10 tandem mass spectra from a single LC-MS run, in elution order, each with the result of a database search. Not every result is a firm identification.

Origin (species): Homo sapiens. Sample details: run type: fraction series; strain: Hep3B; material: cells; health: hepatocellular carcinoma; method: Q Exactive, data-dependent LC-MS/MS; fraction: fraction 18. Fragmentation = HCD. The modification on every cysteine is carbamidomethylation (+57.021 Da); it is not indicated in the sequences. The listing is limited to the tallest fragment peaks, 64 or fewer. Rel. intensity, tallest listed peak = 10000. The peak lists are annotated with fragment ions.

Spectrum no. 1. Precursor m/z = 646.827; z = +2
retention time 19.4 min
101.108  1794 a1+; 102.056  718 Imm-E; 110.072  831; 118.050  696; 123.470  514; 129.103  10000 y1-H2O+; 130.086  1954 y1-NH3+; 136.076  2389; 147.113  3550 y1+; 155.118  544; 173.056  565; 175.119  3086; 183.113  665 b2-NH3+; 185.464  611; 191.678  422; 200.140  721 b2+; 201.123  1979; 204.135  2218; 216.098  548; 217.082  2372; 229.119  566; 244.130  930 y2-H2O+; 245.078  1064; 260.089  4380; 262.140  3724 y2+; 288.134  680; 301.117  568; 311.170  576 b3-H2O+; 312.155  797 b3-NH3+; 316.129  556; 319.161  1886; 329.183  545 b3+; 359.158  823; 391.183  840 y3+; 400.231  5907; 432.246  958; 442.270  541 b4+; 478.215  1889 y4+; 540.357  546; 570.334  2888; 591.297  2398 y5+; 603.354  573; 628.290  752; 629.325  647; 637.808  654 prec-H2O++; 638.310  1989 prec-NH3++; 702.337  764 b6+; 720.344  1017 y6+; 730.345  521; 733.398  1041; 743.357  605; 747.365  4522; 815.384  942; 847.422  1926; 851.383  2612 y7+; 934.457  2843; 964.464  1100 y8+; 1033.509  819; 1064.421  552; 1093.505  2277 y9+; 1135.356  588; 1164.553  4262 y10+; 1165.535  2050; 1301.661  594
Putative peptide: KAELMEISEDK
Estimated confidence: 90%

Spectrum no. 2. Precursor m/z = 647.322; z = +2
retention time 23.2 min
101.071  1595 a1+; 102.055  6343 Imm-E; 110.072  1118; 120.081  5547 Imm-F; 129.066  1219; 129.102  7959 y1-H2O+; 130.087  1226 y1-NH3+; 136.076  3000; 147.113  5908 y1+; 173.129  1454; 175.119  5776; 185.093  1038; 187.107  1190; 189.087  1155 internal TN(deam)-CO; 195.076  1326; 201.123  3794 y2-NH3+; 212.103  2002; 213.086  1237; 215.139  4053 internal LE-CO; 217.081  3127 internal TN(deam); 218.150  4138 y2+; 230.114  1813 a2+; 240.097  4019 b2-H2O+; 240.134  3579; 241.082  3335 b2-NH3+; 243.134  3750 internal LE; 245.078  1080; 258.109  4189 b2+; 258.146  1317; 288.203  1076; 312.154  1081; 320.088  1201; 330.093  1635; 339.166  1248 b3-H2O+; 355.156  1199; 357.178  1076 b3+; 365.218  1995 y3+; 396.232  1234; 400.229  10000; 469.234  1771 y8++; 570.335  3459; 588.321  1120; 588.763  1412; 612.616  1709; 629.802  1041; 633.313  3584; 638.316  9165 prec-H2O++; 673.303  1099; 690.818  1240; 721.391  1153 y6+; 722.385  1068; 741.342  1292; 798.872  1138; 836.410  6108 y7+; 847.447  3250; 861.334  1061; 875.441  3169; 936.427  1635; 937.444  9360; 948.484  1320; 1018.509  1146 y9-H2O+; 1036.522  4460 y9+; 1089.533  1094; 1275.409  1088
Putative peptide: QEVTN(deam)NLEFAK
Estimated confidence: 75%
Other possibilities: QEVTNN(deam)LEFAK (25%)

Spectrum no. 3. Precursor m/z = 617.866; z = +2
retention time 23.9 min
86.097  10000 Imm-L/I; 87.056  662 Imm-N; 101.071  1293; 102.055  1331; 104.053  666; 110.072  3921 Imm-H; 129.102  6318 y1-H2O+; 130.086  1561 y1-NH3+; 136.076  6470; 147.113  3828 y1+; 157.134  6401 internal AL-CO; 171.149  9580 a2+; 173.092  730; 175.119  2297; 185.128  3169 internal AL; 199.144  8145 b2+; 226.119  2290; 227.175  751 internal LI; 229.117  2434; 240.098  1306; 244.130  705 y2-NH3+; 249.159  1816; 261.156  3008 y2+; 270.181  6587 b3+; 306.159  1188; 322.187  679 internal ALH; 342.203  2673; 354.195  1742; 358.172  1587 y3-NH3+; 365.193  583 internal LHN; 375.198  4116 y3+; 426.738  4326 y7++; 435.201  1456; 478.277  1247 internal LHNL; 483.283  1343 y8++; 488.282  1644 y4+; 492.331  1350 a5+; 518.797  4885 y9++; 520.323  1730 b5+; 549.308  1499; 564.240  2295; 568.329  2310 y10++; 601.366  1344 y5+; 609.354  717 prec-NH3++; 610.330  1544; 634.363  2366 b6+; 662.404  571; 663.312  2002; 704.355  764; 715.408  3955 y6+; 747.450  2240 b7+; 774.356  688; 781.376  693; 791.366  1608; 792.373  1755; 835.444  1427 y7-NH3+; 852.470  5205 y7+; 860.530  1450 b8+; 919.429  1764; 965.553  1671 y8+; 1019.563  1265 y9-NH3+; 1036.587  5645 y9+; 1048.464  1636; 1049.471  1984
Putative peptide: VVALHNLINNK
Estimated confidence: 99%

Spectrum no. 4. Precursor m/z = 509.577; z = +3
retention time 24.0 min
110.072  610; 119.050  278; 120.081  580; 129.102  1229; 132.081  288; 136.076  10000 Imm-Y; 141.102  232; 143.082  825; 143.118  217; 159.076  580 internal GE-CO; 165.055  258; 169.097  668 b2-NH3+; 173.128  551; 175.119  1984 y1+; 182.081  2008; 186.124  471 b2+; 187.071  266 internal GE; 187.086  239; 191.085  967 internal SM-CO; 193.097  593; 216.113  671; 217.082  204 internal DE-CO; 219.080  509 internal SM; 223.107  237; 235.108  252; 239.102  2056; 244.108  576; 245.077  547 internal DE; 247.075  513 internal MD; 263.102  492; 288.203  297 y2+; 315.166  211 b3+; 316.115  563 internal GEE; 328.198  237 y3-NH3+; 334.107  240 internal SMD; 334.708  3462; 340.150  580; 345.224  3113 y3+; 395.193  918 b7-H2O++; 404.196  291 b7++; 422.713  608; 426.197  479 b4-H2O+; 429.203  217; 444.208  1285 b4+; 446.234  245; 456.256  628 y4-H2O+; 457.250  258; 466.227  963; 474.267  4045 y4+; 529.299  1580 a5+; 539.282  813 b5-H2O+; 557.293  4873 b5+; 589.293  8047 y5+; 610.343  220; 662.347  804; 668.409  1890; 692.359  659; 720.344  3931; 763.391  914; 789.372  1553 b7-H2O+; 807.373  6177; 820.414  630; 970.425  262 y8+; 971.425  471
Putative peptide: KGEEIYSMDEGIR
Estimated confidence: 99%

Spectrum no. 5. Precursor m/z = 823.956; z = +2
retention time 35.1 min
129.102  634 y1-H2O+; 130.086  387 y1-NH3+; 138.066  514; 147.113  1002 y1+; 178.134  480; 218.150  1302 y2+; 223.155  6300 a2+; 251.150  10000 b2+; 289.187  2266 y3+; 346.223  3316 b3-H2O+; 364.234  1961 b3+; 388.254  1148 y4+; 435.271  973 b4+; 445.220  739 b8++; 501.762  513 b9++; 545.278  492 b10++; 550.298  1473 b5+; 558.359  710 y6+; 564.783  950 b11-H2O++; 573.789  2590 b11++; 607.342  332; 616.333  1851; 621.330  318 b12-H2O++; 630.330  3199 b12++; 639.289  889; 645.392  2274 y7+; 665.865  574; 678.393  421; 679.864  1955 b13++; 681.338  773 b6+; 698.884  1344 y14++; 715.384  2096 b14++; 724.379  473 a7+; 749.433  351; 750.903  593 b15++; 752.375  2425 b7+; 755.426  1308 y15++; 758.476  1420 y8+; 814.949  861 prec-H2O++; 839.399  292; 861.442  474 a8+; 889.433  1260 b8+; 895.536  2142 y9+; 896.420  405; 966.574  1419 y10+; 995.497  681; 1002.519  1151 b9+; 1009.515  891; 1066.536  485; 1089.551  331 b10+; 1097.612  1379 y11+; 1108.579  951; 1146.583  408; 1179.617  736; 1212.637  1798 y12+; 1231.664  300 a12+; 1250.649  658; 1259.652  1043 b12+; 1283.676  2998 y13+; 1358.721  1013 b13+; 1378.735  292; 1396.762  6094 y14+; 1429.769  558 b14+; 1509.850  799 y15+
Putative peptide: HLLADMAHISGLVAAK
Estimated confidence: 99%

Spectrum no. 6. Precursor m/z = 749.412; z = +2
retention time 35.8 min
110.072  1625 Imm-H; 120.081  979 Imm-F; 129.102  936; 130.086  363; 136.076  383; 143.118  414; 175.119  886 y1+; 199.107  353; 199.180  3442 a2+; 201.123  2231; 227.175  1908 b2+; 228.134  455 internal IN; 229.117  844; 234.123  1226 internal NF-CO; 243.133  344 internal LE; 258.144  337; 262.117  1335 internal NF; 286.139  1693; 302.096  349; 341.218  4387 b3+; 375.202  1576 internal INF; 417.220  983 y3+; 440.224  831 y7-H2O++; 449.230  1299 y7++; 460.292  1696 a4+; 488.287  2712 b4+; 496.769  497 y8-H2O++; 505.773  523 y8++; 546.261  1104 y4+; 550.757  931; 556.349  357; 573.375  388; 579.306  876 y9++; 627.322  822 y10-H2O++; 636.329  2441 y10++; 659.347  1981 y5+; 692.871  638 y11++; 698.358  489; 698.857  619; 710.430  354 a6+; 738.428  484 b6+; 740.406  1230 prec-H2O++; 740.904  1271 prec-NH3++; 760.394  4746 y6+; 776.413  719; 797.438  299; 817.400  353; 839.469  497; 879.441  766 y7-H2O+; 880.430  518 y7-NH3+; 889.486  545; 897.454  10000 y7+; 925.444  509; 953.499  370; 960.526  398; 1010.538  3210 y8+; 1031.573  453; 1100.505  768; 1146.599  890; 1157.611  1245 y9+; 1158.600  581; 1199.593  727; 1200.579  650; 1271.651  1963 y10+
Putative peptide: LINFIHTLENQR
Estimated confidence: 99%

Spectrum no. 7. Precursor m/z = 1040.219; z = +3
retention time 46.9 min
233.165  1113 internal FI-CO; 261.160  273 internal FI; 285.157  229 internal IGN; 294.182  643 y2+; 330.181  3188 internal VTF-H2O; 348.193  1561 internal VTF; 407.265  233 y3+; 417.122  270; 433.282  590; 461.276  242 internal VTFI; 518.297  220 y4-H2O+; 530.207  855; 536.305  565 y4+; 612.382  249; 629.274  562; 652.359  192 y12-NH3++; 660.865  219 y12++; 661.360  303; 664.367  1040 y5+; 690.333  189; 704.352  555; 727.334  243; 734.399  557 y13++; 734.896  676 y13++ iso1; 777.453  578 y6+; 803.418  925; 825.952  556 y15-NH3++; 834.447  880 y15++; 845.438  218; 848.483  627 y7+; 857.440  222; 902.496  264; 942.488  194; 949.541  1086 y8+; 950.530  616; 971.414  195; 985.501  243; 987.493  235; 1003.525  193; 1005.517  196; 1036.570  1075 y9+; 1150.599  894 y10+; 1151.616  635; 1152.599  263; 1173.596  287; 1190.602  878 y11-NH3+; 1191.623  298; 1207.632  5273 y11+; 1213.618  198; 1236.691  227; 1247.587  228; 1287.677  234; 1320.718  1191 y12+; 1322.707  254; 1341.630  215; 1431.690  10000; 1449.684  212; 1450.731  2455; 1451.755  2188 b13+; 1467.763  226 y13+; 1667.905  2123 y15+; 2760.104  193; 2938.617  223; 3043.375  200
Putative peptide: (ac)-AVCDIPPRGLKMAVTFIGNSTAIQELFK
Estimated confidence: 85%
Other possibilities: AVCDIPPRGLK(ac)MAVTFIGNSTAIQELFK (5%)

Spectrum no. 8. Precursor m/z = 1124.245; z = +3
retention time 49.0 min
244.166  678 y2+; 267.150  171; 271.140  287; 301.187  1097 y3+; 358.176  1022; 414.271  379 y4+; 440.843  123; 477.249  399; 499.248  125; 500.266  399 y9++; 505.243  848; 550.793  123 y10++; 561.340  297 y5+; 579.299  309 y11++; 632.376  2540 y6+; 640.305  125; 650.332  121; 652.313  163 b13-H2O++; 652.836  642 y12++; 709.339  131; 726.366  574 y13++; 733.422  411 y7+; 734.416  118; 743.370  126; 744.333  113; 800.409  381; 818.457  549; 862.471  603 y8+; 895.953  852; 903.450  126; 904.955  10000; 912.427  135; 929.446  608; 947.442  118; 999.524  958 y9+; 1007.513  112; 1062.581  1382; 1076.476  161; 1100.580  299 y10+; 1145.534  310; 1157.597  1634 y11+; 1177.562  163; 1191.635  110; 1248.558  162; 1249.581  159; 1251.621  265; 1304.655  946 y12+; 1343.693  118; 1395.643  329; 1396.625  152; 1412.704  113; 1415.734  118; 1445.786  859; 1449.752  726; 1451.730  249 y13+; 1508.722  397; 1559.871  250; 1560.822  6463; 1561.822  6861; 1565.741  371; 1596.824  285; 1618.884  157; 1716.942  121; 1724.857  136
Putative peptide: DEVPDGAVKPPTN(deam)KLPIFFFGTHETAFLGPK
Estimated confidence: 55%
Other possibilities: DEVPDGAVKPPTNKLPIFFFGTHETAFLGPK at M+1 (35%)

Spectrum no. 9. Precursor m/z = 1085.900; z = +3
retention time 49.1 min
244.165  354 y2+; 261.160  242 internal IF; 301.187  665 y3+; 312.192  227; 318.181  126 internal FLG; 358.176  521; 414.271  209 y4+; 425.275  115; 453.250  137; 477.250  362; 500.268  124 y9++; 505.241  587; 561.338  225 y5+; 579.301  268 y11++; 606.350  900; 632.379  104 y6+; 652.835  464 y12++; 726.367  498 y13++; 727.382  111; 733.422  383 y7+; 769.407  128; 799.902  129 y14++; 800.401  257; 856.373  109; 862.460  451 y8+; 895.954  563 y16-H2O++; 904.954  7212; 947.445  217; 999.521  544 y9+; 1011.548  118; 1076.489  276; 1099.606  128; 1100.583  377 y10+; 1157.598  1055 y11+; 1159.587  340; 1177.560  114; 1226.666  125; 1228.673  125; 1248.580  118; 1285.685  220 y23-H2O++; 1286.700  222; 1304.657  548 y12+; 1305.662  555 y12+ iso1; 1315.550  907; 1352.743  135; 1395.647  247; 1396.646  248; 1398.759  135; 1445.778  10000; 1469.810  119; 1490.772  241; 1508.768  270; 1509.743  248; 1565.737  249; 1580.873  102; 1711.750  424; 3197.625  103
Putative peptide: EVPDGAVKPPTN(deam)KLPIFFFGTHETAFLGPK
Estimated confidence: 70%
Other possibilities: EVPDGAVKPPTNKLPIFFFGTHETAFLGPK at M+1 (15%)

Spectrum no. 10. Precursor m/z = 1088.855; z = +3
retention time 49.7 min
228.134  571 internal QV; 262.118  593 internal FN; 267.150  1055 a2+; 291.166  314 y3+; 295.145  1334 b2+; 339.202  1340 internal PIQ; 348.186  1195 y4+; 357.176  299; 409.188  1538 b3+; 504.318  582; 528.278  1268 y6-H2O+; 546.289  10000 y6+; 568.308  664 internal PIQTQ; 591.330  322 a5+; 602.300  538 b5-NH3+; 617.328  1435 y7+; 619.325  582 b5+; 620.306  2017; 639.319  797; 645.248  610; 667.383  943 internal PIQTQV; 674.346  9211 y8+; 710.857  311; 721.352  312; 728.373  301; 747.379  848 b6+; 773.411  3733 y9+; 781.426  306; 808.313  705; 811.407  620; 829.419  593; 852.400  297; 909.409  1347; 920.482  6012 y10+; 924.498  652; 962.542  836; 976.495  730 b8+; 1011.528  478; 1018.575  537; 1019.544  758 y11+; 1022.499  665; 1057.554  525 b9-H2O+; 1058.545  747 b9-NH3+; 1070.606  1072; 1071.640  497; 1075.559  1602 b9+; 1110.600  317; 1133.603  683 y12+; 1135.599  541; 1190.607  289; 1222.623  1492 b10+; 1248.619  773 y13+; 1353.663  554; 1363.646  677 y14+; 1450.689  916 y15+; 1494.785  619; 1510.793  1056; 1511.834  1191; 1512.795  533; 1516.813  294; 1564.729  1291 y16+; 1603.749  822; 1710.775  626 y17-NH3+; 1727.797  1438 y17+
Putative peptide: FFNPIQTQVFN(deam)TVYNSDDNVFVGAPTGSGK
Estimated confidence: 95%
Other possibilities: FFNPIQTQVFNTVYNSDDNVFVGAPTGSGK at M+1 (5%)